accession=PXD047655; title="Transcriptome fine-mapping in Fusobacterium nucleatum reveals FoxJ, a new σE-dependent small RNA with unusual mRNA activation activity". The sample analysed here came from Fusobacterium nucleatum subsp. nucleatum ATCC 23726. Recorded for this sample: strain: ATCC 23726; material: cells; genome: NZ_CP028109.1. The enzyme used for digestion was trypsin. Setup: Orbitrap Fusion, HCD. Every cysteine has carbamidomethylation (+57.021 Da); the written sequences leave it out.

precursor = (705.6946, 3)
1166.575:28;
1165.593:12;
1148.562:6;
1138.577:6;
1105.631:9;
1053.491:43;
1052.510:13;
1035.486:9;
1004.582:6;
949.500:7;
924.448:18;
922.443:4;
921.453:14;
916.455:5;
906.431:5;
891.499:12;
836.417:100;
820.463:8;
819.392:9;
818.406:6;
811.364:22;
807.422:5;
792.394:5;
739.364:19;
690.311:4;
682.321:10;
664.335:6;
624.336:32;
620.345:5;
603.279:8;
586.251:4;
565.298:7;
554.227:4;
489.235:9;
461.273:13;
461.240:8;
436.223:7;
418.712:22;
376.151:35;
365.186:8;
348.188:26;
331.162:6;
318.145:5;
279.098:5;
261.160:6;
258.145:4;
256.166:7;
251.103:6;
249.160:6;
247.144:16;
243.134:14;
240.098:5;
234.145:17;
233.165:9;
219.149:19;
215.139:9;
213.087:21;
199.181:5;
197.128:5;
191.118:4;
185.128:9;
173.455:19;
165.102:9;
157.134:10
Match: KEGFGYELELIPDYLNSK
Match confidence: very strong
Modified residues: none; Elemental formula: C98H147N21O31; Precursor error: +2.3 ppm; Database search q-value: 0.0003; Protein match: 4-phosphoerythronate dehydrogenase (pdxB, D5RE86); Position in protein: 22-39
Assignments: {"213.087": "internal PD", "215.139": "internal EL-CO", "234.145": "y2+", "243.134": "internal EL", "251.103": "internal DY-CO", "258.145": "b2+", "279.098": "internal DY", "331.162": "y3-NH3+", "348.188": "y3+", "376.151": "internal PDY", "418.712": "y7++", "461.273": "y4+", "489.235": "internal IPDY", "603.279": "internal PDYLN", "624.336": "y5+", "682.321": "b6+", "690.311": "internal PDYLNS", "739.364": "y6+", "811.364": "b7+", "818.406": "y7-H2O+", "819.392": "y7-NH3+", "836.417": "y7+", "906.431": "b8-H2O+", "924.448": "b8+", "949.500": "y8+", "1035.486": "b9-H2O+", "1053.491": "b9+", "1138.577": "a10+", "1148.562": "b10-H2O+", "1166.575": "b10+"}
Another precursor seems to contribute: FVIMNLEGFDVK [z=2] - b2+ 247.144, y5+ 565.298, y7+ 807.422, y9+ 1052.510, y10+ 1165.593